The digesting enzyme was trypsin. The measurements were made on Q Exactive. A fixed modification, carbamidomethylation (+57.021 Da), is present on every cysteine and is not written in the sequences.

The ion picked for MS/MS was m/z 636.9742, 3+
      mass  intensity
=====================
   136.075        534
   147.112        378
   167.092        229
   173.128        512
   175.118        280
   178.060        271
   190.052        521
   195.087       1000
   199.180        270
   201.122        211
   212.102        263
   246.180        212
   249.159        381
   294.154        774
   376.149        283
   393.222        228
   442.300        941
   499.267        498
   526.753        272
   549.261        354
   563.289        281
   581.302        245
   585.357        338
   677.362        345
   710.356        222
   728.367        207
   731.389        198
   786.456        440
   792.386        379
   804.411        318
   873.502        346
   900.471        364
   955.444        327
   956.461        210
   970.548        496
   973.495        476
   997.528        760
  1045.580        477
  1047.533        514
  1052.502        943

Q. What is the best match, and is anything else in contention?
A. GHVVTSFEPYDKSWEK
Confidence in the match: 0.99
Alternative assignments: none in contention

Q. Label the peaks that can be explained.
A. 195.087 b2 | 1052.502 y8 | 294.154 b3 | 136.075 imm(Y) | 173.128 VT-CO internal | 792.386 y6 | 147.112 y1 | 549.261 y4 | 677.362 y5 | 955.444 y7 | 376.149 PYD internal | 563.289 b6-H2O | 526.753 y8^2 | 581.302 b6 | 167.092 a2 | 393.222 b4 | 710.356 b7-H2O | 201.122 VT internal | 728.367 b7

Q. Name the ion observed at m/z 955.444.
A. For m/z 955.444, the assignment is y7: the last 7 residues (YDKSWEK), charge 1+.

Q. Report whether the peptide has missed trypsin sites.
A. The peptide has 1, after K12.